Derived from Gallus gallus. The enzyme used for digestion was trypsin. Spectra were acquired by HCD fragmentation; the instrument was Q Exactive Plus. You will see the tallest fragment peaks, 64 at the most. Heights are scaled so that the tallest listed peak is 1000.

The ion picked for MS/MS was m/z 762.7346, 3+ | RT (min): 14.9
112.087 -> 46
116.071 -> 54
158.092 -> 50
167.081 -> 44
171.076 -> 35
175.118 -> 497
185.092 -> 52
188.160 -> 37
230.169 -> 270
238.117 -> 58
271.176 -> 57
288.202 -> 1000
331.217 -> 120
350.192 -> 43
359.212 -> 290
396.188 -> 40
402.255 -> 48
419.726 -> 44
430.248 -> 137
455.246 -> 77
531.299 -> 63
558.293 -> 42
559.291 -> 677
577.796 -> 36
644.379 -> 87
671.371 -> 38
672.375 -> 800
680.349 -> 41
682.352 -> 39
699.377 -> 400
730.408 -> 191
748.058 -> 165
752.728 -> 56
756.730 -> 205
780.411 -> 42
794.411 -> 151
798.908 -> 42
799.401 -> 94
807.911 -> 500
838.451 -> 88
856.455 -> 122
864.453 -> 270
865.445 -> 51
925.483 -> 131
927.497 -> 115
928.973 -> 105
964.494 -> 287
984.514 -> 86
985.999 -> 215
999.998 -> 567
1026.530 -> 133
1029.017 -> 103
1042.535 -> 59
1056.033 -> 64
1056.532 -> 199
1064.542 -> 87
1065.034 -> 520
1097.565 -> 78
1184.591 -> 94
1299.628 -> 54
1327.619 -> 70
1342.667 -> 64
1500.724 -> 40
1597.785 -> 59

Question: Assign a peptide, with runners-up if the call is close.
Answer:
- (tmt)-EAELPSAGTSATSRPGQEIR (near certain)

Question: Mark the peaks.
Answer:
  288.202 y2
  672.375 b4
  559.291 b3
  999.998 b18++
  807.911 y16++
  175.118 y1
  699.377 y6
  359.212 b1
  964.494 y19++
  864.453 y17++
  230.169 tag ion
  756.730 p-H2O+++
  1056.532 b19++
  794.411 b14++
  430.248 b2
  1026.530 y9-NH3
  925.483 y8-NH3
  856.455 b6
  331.217 a1
  927.497 b7
  928.973 y18++
  1184.591 y11-NH3
  799.401 y16-NH3++
  838.451 b6-H2O
  644.379 a4
  984.514 b8
  1097.565 y10-NH3
  1342.667 y13-NH3
  531.299 a3
  1597.785 y16-NH3
  271.176 y2-NH3
  185.092 PS internal
  158.092 y1-NH3
  402.255 a2
  112.087 imm(R-NH3)
  167.081 PS-H2O internal
  419.726 y7-NH3++
  350.192 y6++
  798.908 y16-H2O++
  680.349 y13++
  1500.724 y15-NH3
  682.352 y6-NH3

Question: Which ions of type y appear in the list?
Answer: y1, y2, y6, y13, y16, y17, y18 and y19.

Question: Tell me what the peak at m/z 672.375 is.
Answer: m/z 672.375 is labelled b4, which refers to the first 4 residues (EAEL), charge 1+.